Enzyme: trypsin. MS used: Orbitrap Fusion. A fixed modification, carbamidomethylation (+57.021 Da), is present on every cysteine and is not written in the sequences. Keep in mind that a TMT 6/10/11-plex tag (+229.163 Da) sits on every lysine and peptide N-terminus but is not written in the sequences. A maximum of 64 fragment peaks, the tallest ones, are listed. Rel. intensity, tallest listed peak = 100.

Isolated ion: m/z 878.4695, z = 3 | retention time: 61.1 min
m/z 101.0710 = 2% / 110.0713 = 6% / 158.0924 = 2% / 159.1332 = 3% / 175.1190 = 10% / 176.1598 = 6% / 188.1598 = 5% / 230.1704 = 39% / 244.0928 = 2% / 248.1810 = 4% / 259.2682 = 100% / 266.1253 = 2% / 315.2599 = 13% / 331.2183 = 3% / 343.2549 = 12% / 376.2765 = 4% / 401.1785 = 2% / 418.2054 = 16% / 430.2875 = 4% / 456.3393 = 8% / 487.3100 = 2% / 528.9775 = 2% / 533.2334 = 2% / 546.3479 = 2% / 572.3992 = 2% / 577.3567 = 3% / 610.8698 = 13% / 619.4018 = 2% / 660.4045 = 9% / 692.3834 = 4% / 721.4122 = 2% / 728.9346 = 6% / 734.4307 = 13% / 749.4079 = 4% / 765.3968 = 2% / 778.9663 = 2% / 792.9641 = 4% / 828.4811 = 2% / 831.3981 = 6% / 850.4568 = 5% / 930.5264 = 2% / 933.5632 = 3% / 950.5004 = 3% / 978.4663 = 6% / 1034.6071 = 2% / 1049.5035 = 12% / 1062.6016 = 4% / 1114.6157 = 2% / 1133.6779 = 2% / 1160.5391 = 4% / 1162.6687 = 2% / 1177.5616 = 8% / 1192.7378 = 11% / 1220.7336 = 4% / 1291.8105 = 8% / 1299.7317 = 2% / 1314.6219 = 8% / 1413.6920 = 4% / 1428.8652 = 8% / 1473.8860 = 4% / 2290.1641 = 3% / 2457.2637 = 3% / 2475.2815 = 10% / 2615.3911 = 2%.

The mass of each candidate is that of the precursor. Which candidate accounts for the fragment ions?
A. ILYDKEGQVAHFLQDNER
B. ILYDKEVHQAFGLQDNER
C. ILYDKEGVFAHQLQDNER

Option B. b and y ions with a match: 13 for A, 22 for B and 13 for C.

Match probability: 90%
Assignments:
mz,ion
230.1704,whole tag
418.2054,y3
610.8698,b6(2+)
734.4307,b4
315.2599,a1
343.2549,b1
1049.5035,y9
1192.7378,a6
175.1190,y1
660.4045,b7(2+)
1314.6219,y11
1177.5616,y10
456.3393,b2
110.0713,imm(H)
728.9346,b8(2+)
978.4663,y8
831.3981,y7
1160.5391,y10-NH3
792.9641,b9(2+)
1220.7336,b6
1413.6920,y12
950.5004,y14(2+)
401.1785,y3-NH3
619.4018,b3
546.3479,b5(2+)
266.1253,HQ internal
244.0928,QD internal
930.5264,b12(2+)
158.0924,y1-NH3
765.3968,YDKE internal
828.4811,b10(2+)
101.0710,imm(Q)
533.2334,y4
487.3100,KE internal